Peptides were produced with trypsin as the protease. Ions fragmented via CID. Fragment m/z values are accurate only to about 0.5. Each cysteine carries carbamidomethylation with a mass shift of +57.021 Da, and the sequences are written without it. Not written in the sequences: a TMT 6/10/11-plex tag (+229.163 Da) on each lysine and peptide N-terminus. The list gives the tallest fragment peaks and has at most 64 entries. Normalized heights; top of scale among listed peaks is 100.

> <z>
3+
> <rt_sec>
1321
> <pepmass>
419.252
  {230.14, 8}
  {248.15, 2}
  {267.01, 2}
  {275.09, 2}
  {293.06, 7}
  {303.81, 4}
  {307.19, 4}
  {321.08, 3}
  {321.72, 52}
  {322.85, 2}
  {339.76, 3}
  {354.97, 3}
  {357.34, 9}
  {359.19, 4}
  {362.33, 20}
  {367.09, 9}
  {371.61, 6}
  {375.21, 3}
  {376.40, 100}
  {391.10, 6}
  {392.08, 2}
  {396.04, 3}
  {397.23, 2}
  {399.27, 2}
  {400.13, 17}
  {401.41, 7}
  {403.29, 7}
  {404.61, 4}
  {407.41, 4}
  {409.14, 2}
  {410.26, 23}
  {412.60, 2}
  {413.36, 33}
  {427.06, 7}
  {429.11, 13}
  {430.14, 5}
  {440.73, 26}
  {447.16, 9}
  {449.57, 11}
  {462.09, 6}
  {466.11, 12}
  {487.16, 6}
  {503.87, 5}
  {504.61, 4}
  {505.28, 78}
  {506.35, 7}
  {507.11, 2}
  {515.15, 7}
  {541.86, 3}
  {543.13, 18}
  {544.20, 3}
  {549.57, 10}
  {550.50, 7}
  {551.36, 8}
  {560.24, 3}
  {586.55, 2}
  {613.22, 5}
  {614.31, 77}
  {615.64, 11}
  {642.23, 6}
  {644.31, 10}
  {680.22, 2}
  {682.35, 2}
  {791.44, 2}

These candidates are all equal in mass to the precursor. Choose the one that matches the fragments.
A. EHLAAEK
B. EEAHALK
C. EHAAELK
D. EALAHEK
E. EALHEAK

Option: D; peptide: EALAHEK. b and y ions matched in the spectrum: 7 for A, 5 for B, 5 for C, 12 for D and 10 for E.

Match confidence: 99%
Ion assignments: 321.72 -> y(3)++ | 357.34 -> y(4)++ | 367.09 -> b(5)-H2O++ | 376.40 -> b(5)++ or y(1) | 413.36 -> precursor-H2O+++ | 449.57 -> y(6)++ | 505.28 -> y(2) | 506.35 -> y(2) isotope | 543.13 -> b(3) | 544.20 -> b(3) isotope | 614.31 -> b(4) | 642.23 -> y(3)